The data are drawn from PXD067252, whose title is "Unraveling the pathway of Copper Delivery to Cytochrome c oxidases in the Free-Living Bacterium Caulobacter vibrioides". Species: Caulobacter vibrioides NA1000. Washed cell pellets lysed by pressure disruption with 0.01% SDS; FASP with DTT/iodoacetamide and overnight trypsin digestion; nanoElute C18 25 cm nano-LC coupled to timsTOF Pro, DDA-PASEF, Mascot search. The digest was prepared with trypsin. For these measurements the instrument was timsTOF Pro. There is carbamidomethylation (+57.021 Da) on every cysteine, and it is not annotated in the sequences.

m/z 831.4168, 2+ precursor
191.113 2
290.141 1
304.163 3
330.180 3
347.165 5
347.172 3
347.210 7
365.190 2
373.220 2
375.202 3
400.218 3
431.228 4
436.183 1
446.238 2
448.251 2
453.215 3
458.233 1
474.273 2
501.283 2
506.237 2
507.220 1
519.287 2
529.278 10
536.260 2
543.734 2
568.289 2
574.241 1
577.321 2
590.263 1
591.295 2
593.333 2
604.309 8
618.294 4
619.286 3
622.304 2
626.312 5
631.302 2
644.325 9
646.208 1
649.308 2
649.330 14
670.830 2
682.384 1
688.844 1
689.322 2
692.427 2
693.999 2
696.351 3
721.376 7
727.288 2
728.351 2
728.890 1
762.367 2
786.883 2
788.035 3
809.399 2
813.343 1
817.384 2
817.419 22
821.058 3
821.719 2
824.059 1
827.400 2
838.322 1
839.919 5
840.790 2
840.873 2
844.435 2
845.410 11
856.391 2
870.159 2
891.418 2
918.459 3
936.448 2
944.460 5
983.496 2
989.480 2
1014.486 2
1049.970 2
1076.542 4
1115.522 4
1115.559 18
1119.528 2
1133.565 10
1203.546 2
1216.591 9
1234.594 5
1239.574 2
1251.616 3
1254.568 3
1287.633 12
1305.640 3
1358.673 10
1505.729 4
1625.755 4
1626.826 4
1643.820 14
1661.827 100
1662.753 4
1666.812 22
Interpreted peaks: [(290.14, "y2 +DR"), (453.22, "y3 +Y"), (649.33, "y5 +PV"), (817.42, "y7 +PA"), (918.46, "y8 +T"), (1115.56, "y11 +GGT(-h2o)"), (1216.59, "y12 +T"), (1287.63, "y13 +A"), (644.33, "y13(2+)"), (1358.67, "y14 +A"), (1505.73, "y15 +F"), (304.16, "b3 +VGF"), (375.20, "b4 +A"), (446.24, "b5 +A"), (604.31, "b7 +TG"), (845.41, "b10 +GT(-h2o)T"), (436.18, "y3-NH3"), (983.50, "y9-H2O"), (670.83, "y14-H2O(2+)"), (529.28, "b6-H2O"), (827.40, "b10-H2O"), (1661.83, "precursor"), (347.17, "internal GFAA"), (431.23, "internal APVY")]
Call: VGFAATGGT(-h2o)TPAPVYDR
Probability: 0.40
Alternatives: VGFAAT(-h2o)GGTTPAPVYDR - 0.35; VGFAATGGTT(-h2o)PAPVYDR - 0.10; none of these - 0.15
The site of the modification is ambiguous.
Source protein: 6-phosphogluconolactonase (pgl, Q9A6N1)
Protein's organism: Caulobacter vibrioides